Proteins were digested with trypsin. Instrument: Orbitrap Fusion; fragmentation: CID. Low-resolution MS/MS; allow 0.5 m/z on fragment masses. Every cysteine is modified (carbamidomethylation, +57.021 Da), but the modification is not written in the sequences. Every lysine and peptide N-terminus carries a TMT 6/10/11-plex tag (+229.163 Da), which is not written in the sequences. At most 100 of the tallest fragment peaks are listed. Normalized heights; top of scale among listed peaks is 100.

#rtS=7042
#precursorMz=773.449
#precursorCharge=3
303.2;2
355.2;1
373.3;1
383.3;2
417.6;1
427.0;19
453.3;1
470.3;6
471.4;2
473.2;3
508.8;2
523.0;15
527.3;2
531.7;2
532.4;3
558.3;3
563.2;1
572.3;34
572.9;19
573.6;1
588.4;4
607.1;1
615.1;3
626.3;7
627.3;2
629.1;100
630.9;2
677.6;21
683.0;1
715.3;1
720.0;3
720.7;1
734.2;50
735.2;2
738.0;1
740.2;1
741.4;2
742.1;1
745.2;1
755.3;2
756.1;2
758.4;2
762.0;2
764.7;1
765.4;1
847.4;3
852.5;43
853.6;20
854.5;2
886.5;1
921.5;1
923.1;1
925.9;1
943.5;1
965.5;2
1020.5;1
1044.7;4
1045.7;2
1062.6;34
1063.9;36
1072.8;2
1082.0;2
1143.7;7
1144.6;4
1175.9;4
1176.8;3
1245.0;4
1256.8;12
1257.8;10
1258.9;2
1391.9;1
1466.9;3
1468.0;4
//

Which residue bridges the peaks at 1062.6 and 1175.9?
Observed difference: 113.3. Matching residue: leucine or isoleucine (L/I). Residue mass: 113.1.

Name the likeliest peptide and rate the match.
TREEEAVVLPIPEGVPVVR [confident]

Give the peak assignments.
a1 303.2 | y8++ 427.0 | b6++ 473.2 | b7++ or y10-H2O++ 523.0 | b8++ 572.3 | y6 626.3 | y6 M+1 627.3 | b9++ 629.1 | b10++ 677.6 | b11++ 734.2 | b13++ 847.4 | y8 852.5 | y8 M+1 853.6 | y9 965.5 | y10 1062.6 | b18-H2O++ 1063.9 | b18++ 1072.8 | b8 1143.7 | b8 M+1 1144.6 | y11 1175.9 | y11 M+1 1176.8 | b9 1256.8 | b9 M+1 1257.8 | b11 1466.9

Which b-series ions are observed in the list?
b6, b8, b9, b10, b11, b13 and b18.

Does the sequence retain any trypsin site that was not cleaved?
The count is 1, after R2.

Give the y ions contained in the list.
y6, y8, y9, y10 and y11.